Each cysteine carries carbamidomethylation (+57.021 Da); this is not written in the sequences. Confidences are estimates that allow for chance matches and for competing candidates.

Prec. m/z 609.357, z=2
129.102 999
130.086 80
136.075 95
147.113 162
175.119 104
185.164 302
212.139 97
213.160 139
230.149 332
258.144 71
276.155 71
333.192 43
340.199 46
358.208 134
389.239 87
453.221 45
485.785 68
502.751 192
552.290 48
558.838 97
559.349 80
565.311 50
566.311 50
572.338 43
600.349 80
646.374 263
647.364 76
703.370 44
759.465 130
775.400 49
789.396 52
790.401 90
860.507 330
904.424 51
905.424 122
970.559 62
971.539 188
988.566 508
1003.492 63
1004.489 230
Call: TKQTISGILEK
ID confidence: 0.99
Calculated monoisotopic mass: 1216.7027 Da
Share of listed intensity explained: 68%
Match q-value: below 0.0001
Protein match: Fructose-2,6-bisphosphatase TIGAR (Tigar, G3GUK0)
Location: 62-72
Residues whose order the peaks leave open: G7-I8
Marked peaks: y(1) = 147.113; y(2) = 276.155; y(3) = 389.239; y(5) = 559.349; y(6) = 646.374; y(7) = 759.465; y(8) = 860.507; y(9) = 988.566; y(10)^2+ = 558.838; b(2) = 230.149; b(3) = 358.208; b(5) = 572.338; y(1)-18 = 129.102; y(1)-17 = 130.086; y(2)-18 = 258.144; y(9)-18 = 970.559; y(9)-17 = 971.539; y(9)-18^2+ = 485.785; b(2)-18 = 212.139; b(3)-18 = 340.199; parent-18^2+ = 600.349

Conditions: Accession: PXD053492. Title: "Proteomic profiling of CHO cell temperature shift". The sample was taken from Cricetulus griseus. The sample: strain: CHO-K1 (monoclonal antibody producing); material: cells; medium: SFM-II; treatment: 37 °C (no shift). The proteins underwent trypsin digestion. Run on Orbitrap Eclipse, fragmented with HCD.